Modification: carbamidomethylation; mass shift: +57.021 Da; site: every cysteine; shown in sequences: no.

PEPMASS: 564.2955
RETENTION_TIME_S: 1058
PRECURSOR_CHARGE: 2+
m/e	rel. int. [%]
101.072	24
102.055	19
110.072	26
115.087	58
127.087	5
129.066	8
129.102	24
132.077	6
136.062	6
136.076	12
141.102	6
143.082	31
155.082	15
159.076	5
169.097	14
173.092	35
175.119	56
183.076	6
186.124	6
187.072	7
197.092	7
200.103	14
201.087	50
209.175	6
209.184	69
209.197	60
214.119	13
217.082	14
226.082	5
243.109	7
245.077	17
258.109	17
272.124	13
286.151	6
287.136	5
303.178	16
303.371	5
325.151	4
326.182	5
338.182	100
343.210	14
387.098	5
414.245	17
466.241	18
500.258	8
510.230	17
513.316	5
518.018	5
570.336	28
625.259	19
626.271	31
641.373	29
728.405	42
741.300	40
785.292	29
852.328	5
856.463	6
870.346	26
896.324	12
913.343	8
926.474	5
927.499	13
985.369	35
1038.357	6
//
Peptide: AEAQSAGVAPAR [high]
Mods: none; Molecular formula: C46H78N16O17; Monoisotopic mass: 1126.5731 Da; Share of listed intensity explained: 30%; Cleavages seen: 9 of 11; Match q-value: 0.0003
Fragment annotation: 175.119 y1+, 201.087 b2+, 728.405 y8+, 173.092 a2+, 641.373 y7+, 570.336 y6+, 101.072 immonium Q, 102.055 immonium E, 414.245 y4+, 343.210 y3+, 927.499 y10+, 272.124 b3+, 183.076 b2-H2O+, 856.463 y9+, 326.182 y3-NH3+, 513.316 y5+, 287.136 int. AQS

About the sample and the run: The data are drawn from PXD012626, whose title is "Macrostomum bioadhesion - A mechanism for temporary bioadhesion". The sample is from Macrostomum lignano. Conditions of this sample: strain: DV1; material: tail tissue; extract: deglycosylated. enzyme=trypsin. The mass spectrometer used was Q Exactive, with HCD as the fragmentation method.